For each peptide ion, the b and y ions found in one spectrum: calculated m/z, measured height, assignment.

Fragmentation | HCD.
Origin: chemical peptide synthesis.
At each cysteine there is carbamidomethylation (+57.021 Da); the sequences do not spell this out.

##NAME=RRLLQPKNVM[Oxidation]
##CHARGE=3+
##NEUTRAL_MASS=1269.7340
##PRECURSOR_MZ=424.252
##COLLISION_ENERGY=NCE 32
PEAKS
peak(157.108, 3) <b2^2+>;
peak(166.053, 58) <y1>;
peak(265.122, 13) <y2>;
peak(270.192, 2) <b4^2+>;
peak(313.210, 2) <b2>;
peak(334.222, 20) <b5^2+>;
peak(379.165, 1) <y3>;
peak(382.748, 5) <b6^2+>;
peak(446.796, 74) <b7^2+>;
peak(503.817, 100) <b8^2+>;
peak(553.351, 17) <b9^2+>;
peak(604.312, 7) <y5>;
peak(667.436, 5) <b5>;
peak(764.489, 3) <b6>

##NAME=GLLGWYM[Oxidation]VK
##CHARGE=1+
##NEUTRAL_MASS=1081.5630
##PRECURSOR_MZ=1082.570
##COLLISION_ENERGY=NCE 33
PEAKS
peak(147.113, 9) <y1>;
peak(171.113, 8) <b2>;
peak(246.181, 31) <y2>;
peak(284.197, 9) <b3>;
peak(341.218, 33) <b4>;
peak(393.217, 82) <y3>;
peak(527.298, 51) <b5>;
peak(556.280, 100) <y4>;
peak(690.361, 49) <b6>;
peak(742.359, 19) <y5>;
peak(799.381, 31) <y6>;
peak(837.396, 18) <b7>;
peak(912.465, 24) <y7>;
peak(936.465, 14) <b8>

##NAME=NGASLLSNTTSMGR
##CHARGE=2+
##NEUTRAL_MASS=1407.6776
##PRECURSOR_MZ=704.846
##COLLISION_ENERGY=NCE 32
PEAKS
peak(172.072, 25) <b2>;
peak(232.140, 5) <y2>;
peak(243.109, 24) <b3>;
peak(330.141, 9) <b4>;
peak(443.225, 5) <b5>;
peak(450.213, 11) <y4>;
peak(551.261, 8) <y5>;
peak(652.308, 9) <y6>;
peak(766.351, 23) <y7>;
peak(853.383, 100) <y8>;
peak(966.467, 72) <y9>;
peak(1079.551, 23) <y10>;
peak(1166.583, 47) <y11>

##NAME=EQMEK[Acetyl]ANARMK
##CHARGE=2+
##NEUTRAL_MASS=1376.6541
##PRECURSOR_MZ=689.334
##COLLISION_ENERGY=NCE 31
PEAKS
peak(147.113, 16) <y1>;
peak(258.108, 45) <b2>;
peak(278.153, 5) <y2>;
peak(389.149, 6) <b3>;
peak(430.742, 8) <y7^2+>;
peak(434.254, 19) <y3>;
peak(495.263, 7) <y8^2+>;
peak(505.292, 20) <y4>;
peak(560.784, 27) <y9^2+>;
peak(616.282, 23) <b10^2+>;
peak(619.334, 50) <y5>;
peak(690.372, 100) <y6>;
peak(860.477, 67) <y7>;
peak(989.520, 60) <y8>;
peak(1120.560, 59) <y9>

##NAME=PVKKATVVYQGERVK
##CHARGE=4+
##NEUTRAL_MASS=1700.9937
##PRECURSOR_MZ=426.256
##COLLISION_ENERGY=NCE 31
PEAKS
peak(147.113, 21) <y1>;
peak(197.128, 19) <b2>;
peak(201.645, 5) <y3^2+>;
peak(227.163, 10) <b4^2+>;
peak(246.181, 3) <y2>;
peak(262.681, 11) <b5^2+>;
peak(293.828, 1) <y7^3+>;
peak(294.677, 10) <y5^2+>;
peak(313.205, 8) <b6^2+>;
peak(325.223, 6) <b3>;
peak(326.850, 2) <y8^3+>;
peak(358.706, 11) <y6^2+>;
peak(362.739, 25) <b7^2+>;
peak(393.556, 1) <y10^3+>;
peak(402.282, 14) <y3>;
peak(412.274, 53) <b8^2+>;
peak(440.238, 54) <y7^2+>;
peak(453.318, 5) <b4>;
peak(459.933, 2) <y12^3+>;
peak(486.281, 5) <b13^3+>;
peak(489.772, 43) <y8^2+>;
peak(493.805, 17) <b9^2+>;
peak(502.631, 17) <y13^3+>;
peak(531.325, 12) <y4>;
peak(535.654, 15) <y14^3+>;
peak(539.306, 18) <y9^2+>;
peak(557.835, 2) <b10^2+>;
peak(588.346, 100) <y5>;
peak(589.830, 12) <y10^2+>;
peak(625.349, 9) <y11^2+>;
peak(689.396, 17) <y12^2+>;
peak(716.405, 33) <y6>;
peak(724.472, 8) <b7>;
peak(753.444, 2) <y13^2+>;
peak(823.540, 5) <b8>;
peak(879.468, 22) <y7>;
peak(978.537, 6) <y8>;
peak(1077.605, 1) <y9>

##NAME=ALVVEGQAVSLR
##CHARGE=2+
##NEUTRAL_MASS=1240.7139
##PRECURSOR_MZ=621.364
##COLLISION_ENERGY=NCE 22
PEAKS
peak(175.119, 7) <y1>;
peak(185.128, 62) <b2>;
peak(284.197, 100) <b3>;
peak(288.203, 7) <y2>;
peak(375.235, 50) <y3>;
peak(383.265, 37) <b4>;
peak(430.235, 4) <y8^2+>;
peak(474.303, 20) <y4>;
peak(479.769, 26) <y9^2+>;
peak(512.308, 30) <b5>;
peak(529.304, 61) <y10^2+>;
peak(545.341, 20) <y5>;
peak(569.329, 6) <b6>;
peak(585.846, 4) <y11^2+>;
peak(673.399, 13) <y6>;
peak(697.388, 6) <b7>;
peak(730.421, 84) <y7>;
peak(768.425, 11) <b8>;
peak(859.463, 86) <y8>;
peak(867.493, 13) <b9>;
peak(954.525, 2) <b10>;
peak(958.532, 72) <y9>;
peak(1057.600, 18) <y10>